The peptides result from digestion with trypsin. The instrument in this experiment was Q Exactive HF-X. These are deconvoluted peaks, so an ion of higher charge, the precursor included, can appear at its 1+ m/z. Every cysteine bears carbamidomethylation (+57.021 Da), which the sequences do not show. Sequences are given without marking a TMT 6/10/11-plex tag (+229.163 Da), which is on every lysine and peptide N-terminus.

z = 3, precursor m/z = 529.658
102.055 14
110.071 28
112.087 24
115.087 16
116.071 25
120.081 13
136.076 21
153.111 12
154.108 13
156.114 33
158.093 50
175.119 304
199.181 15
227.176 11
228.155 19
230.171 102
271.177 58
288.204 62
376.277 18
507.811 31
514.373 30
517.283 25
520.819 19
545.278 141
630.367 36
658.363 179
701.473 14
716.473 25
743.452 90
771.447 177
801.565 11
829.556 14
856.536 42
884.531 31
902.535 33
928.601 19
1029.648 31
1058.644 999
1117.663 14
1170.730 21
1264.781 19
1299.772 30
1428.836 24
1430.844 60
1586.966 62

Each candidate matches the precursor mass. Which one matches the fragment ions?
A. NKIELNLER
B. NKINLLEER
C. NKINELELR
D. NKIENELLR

It's C: NKINELELR.

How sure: very strong, 99%
Matched peaks: 175.12 = y1, 288.20 = y2, 701.47 = b2, 928.60 = b4, 1170.73 = b6, 1299.77 = b7, 158.09 = y1-NH3, 271.18 = y2-NH3, 1586.97 = p, 102.06 = imm. E, 112.09 = imm. R-NH3, 230.17 = cleaved tag